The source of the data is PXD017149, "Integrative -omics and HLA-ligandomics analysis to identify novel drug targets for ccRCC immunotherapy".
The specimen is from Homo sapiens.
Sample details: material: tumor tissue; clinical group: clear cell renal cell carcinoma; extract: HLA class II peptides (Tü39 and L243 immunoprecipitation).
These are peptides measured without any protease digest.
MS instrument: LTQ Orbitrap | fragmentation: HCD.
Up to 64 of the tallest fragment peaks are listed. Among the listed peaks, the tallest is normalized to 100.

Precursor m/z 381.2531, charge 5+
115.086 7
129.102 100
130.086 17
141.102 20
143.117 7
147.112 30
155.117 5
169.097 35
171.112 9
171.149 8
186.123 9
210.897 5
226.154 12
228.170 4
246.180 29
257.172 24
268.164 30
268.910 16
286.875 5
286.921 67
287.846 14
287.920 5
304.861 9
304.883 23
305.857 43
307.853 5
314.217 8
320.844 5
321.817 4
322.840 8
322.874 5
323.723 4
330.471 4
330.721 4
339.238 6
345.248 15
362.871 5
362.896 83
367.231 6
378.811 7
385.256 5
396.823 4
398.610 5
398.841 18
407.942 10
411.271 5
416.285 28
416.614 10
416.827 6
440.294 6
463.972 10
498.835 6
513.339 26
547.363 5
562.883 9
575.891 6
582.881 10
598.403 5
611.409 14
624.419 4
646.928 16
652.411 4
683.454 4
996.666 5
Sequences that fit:
- PKGKKAKGKKVAPAPAVVK - 0.99
Mods: none
Molecular formula: C88H160N26O20
Precursor error: -0.6 ppm
Share of listed intensity explained: 43%
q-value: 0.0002
From protein: Large ribosomal subunit protein eL8 (RPL7A, P62424)
Position in protein: 2-20
Protein's organism: Homo sapiens
Precursor neutral mass: 1901.229 Da
Order not shown by the fragments: P1-K2, G3-K4, K5-A6, K7-V11
Explained peaks: 129.102 [y1-H2O+] | 130.086 [y1-NH3+] | 147.112 [y1+] | 226.154 [b2+] | 228.170 [y2-H2O+] | 246.180 [y2+] | 257.172 [y5++] | 268.164 [internal VAP] | 314.217 [internal KGK] | 345.248 [y3+] | 367.231 [internal PAVV] | 385.256 [internal GKKA] | 407.942 [b12+++] | 411.271 [b4+] | 416.285 [y4+] | 440.294 [b13+++] | 463.972 [b14+++] | 513.339 [y5+] | 575.891 [b11++] | 611.409 [b12++] | 646.928 [y13++]